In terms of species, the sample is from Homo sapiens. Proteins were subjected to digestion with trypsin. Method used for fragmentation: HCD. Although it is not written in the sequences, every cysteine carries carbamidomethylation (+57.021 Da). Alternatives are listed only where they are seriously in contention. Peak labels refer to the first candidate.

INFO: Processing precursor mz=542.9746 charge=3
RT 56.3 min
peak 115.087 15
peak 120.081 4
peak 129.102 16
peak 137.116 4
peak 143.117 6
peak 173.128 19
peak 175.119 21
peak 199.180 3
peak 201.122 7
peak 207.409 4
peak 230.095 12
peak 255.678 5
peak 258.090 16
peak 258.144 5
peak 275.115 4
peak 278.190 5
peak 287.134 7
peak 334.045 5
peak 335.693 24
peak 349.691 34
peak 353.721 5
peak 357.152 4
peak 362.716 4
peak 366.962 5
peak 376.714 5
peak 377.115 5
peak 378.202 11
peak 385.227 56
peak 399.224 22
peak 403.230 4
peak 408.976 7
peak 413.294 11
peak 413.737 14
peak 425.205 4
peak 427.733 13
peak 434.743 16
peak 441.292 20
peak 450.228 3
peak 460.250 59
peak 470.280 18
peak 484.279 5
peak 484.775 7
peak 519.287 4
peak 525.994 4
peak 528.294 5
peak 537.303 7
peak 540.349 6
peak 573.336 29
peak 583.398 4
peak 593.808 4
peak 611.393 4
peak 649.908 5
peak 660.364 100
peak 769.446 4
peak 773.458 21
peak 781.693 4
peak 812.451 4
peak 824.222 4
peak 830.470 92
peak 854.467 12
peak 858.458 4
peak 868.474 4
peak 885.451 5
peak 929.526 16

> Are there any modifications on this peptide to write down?
Modifications to report: none.

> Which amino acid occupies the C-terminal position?
R (arginine).

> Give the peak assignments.
175.119 [y1], 403.230 [y3], 460.250 [y4], 573.336 [y5], 660.364 [y6], 773.458 [y7], 830.470 [y8], 929.526 [y9], 593.808 [y11(2+)], 441.292 [b4], 349.691 [b6(2+)], 399.224 [b7(2+)], 854.467 [b8], 427.733 [b8(2+)], 484.279 [b9(2+)], 287.134 [y2-NH3], 812.451 [y8-H2O], 519.287 [b10-NH3(2+)], 413.294 [a4], 537.303 [precursor-NH3(3+)], 173.128 [internal LS-CO], 201.122 [internal LS], 230.095 [internal PC-CO], 258.090 [internal PC], 258.144 [internal GLS]

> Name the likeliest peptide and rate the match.
GRKVPCVGLSIGVER
How sure: confident, 99%

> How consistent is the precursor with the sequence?
Calc. m/z 542.9751, error -1.0 ppm.

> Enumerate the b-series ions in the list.
b4, b6, b7, b8 and b9.